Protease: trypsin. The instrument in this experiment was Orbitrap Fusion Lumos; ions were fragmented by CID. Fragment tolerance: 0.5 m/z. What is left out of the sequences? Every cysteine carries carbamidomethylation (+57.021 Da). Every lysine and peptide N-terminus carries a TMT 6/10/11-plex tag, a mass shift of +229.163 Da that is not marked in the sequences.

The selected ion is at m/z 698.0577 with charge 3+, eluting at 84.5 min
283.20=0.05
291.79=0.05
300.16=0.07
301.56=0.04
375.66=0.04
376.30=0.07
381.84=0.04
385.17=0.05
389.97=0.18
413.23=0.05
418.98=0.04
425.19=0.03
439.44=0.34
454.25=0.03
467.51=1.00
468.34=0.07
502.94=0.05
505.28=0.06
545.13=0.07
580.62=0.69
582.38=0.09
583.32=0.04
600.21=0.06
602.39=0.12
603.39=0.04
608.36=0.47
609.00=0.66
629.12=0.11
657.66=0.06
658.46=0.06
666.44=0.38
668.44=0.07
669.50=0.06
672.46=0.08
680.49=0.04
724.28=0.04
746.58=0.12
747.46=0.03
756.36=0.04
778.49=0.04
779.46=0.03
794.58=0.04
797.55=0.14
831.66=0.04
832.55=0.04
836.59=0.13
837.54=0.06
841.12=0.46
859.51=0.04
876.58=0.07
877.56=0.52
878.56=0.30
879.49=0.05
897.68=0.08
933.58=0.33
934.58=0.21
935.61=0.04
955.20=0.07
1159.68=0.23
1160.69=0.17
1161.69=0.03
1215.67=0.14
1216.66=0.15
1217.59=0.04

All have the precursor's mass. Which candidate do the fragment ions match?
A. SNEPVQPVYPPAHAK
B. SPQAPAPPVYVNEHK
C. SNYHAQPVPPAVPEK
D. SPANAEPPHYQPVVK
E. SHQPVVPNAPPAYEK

SHQPVVPNAPPAYEK, labeled E.

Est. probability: 99%
Marked peaks: 467.51 is y6 2+; 580.62 is b9 2+; 877.56 is b6; 608.36 is y9 2+; 439.44 is b6 2+; 933.58 is y6; 878.56 is b6 isotope; 1159.68 is b9; 934.58 is y6 isotope; 389.97 is b5 2+; 1160.69 is b9 isotope; 1215.67 is y9; 836.59 is y5; 629.12 is b10 2+; 582.38 is b3; 376.30 is y1; 668.44 is y3; 505.28 is y2; 837.54 is y5 isotope; 502.94 is y7 2+; 291.79 is b3 2+; 778.49 is b5; 794.58 is b13 2+; 583.32 is b3 isotope; 454.25 is b2